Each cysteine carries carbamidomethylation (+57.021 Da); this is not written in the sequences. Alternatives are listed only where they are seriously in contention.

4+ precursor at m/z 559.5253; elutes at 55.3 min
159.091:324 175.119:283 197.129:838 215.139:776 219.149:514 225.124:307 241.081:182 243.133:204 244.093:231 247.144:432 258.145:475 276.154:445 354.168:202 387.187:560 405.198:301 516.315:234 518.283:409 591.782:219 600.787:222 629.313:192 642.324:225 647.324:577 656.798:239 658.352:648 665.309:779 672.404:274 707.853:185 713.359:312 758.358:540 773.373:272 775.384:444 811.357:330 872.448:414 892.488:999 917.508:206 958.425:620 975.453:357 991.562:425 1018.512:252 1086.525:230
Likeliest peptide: ELGERDEFKNEIQEIEEK, 0.90
Molecular formula: C95H151N25O37
Calculated monoisotopic mass: 2234.0703 Da
Intensity explained: 49%
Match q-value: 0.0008
Measured neutral mass: 2234.072 Da
Residues the ladder does not order: E1-L2, G3-I12, E17-K18
Peaks accounted for: 665.309 is b11-H2O 2+; 215.139 is a2; 958.425 is b8-H2O; 647.324 is y5; 387.187 is y3-H2O; 758.358 is y6-NH3; 258.145 is y2-H2O; 276.154 is y2; 775.384 is y6; 518.283 is y4; 811.357 is b7-H2O; 225.124 is b2-H2O; 405.198 is y3; 244.093 is NE internal; 1086.525 is b9-H2O; 600.787 is b10-H2O 2+; 243.133 is b2; 629.313 is y5-H2O

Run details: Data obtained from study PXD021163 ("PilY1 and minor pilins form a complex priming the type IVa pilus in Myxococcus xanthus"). Biological source: Myxococcus xanthus DK 1622. Sample details: strain: DK1622 derivative. Protease for the digest: trypsin. The experiment used Q Exactive as its mass spectrometer.